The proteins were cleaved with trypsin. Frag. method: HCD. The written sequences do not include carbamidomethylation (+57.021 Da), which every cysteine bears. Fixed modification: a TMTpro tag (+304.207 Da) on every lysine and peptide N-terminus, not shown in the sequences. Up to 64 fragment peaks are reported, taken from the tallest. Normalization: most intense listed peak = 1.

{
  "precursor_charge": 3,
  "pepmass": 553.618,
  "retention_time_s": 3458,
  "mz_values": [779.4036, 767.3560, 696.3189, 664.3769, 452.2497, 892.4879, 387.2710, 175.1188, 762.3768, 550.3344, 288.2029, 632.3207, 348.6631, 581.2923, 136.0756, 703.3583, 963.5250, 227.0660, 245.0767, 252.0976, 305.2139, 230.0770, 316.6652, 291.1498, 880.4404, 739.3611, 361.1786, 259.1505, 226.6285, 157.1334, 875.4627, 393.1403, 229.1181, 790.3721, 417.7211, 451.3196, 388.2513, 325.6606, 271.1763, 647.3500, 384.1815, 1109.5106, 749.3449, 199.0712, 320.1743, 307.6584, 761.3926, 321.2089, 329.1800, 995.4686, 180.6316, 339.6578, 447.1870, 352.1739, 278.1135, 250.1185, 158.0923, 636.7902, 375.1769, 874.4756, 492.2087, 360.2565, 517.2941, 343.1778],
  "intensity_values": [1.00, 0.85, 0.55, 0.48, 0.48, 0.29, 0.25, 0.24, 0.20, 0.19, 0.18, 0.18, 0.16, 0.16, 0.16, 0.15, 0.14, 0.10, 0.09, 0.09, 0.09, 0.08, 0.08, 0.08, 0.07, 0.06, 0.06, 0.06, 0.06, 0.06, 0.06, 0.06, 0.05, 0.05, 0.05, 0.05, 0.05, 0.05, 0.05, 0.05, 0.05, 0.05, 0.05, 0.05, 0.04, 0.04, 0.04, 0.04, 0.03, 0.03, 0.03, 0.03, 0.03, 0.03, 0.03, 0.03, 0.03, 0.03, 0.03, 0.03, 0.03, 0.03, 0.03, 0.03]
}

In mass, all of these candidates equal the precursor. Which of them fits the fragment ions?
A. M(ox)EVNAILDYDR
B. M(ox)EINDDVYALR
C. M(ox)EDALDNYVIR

M(ox)EDALDNYVIR, labeled C. How many b and y ions does each candidate match? 3 for A, 4 for B and 15 for C.

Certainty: near certain
Fragment ions: 779.40 -> y6; 767.36 -> b4; 696.32 -> b3; 664.38 -> y5; 452.25 -> b1; 892.49 -> y7; 387.27 -> y3; 175.12 -> y1; 762.38 -> y6-NH3; 550.33 -> y4; 288.20 -> y2; 632.32 -> b3-CH4SO; 581.29 -> b2; 136.08 -> immonium Y; 703.36 -> b4-CH4SO; 963.53 -> y8; 227.07 -> internal-ED-H2O; 245.08 -> internal-ED; 305.21 -> tag ion; 230.08 -> internal-DN; 880.44 -> b5; 739.36 -> a4; 875.46 -> y7-NH3; 393.14 -> internal-DNY; 229.12 -> internal-LD; 271.18 -> y2-NH3; 647.35 -> y5-NH3; 1109.51 -> b7; 749.34 -> b4-H2O; 761.39 -> y6-H2O; 995.47 -> b6; 278.11 -> internal-NY; 250.12 -> internal-NY-CO; 158.09 -> y1-NH3; 874.48 -> y7-H2O; 492.21 -> internal-DNYV; 517.29 -> b2-CH4SO